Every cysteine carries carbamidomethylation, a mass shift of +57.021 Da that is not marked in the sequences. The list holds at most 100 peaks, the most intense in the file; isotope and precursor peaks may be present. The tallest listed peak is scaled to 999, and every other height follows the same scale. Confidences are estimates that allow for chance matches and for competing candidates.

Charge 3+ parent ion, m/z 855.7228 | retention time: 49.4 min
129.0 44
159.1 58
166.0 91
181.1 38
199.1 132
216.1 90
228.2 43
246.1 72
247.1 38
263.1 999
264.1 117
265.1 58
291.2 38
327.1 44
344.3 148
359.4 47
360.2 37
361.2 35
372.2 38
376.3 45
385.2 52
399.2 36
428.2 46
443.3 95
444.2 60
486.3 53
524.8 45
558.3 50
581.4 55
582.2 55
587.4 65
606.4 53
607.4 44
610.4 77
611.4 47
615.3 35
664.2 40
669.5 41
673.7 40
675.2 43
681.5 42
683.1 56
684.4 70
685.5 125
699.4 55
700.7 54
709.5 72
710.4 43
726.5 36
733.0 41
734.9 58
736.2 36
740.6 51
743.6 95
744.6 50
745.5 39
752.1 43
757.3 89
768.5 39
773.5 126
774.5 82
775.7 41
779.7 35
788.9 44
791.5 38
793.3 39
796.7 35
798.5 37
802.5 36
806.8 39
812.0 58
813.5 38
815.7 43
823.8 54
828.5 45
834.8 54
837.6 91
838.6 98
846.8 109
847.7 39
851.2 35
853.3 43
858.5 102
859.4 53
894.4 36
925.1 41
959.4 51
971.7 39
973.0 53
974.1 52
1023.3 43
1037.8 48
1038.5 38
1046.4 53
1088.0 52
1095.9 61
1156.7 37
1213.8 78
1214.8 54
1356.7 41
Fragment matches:
ion	m/z
y1 +M(ox)	166.0
y2 +P	263.1
y3 +L	376.3
b2 +SQ	216.1
b3 +Q	344.3
b4 +V	443.3
b5 +Y	606.4
b2-17	199.1
b3-17	327.1
Candidate: SQQVYVEDNRQVEENQNELPM(ox) (firm)
Calculated monoisotopic mass: 2564.1449 Da
Precursor error: +0.6 ppm
Backbone bonds with an ion: 7 of 20
Protein match: Casein kinase I (Q6QNM1)
Taxon: Toxoplasma gondii
Stretches of unproven order: S1-Q2, V6-E18

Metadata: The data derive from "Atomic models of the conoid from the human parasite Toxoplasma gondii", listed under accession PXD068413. Taxonomy: Toxoplasma gondii. Digestion of the proteins employed trypsin. The mass spectrometer used for acquisition was Orbitrap Eclipse. Fragment m/z values are accurate only to about 0.5.